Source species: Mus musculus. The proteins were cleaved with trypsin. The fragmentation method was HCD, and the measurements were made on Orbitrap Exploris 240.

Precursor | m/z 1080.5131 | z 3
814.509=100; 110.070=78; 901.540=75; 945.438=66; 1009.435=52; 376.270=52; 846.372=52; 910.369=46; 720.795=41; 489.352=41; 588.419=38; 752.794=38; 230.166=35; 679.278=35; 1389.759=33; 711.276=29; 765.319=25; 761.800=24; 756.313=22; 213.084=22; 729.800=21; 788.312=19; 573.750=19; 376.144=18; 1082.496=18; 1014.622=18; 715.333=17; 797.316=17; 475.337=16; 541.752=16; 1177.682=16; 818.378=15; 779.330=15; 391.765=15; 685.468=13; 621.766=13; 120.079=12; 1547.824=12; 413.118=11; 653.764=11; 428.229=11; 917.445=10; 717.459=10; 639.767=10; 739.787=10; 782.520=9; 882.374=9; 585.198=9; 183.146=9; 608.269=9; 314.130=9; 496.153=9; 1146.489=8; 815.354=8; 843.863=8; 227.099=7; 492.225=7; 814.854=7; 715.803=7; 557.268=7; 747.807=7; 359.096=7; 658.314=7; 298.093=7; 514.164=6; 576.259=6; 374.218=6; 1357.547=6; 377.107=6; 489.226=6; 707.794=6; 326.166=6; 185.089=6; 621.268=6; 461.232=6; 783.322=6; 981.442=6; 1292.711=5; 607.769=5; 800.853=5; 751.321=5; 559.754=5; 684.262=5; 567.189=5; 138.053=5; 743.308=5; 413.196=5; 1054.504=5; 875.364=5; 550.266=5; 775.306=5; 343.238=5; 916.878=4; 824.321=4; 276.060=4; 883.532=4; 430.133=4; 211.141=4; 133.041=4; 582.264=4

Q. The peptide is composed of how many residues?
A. 25 residues in total.

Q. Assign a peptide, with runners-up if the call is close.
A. [TMT6plex]-M[Oxidation]DETGMVHC[Carbamidomethyl]DTAVGTPDYISPEVLK[TMT6plex]
Conf.: confident, 99%
Other candidates: none found

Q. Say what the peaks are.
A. y5 = 814.509, Imm-H = 110.070, y6 = 901.540, b7-CH4SO = 945.438, b7 = 1009.435, y1 = 376.270, b6-CH4SO = 846.372, b6 = 910.369, y2 = 489.352, y3 = 588.419, b11-H2O 2+ = 752.794, tag ion = 230.166, y10 = 1389.759, b10 2+ = 711.276, b11 2+ = 761.800, int PD = 213.084, b12-H2O 2+ = 788.312, b8 2+ = 573.750, int PDY = 376.144, b8-CH4SO = 1082.496, y7 = 1014.622, b5-CH4SO = 715.333, b12 2+ = 797.316, y8 = 1177.682, b5 = 779.330, y12 = 1547.824, int HC[Carbamidomethyl]D = 413.118, b9 2+ = 653.764, b2-CH4SO = 428.229, y4 = 717.459, a6 = 882.374, int TPD = 314.130, b8 = 1146.489, int PE = 227.099, b2 = 492.225, b3-CH4SO = 557.268, int C[Carbamidomethyl]DT-H2O = 359.096, b4-CH4SO = 658.314, int HC[Carbamidomethyl] = 298.093, int HC[Carbamidomethyl]DT = 514.164, int PDYIS = 576.259, b10-CH4SO = 1357.547, int C[Carbamidomethyl]DT = 377.107, int PDYI = 489.226, int PEV = 326.166, int SP = 185.089, b3 = 621.268, int YISP = 461.232, a7 = 981.442, y9 = 1292.711, int SPEV = 413.196, b14 2+ = 875.364, b15-H2O 2+ = 916.878, int C[Carbamidomethyl]D = 276.060, y6-H2O = 883.532, Imm-C(cam) = 133.041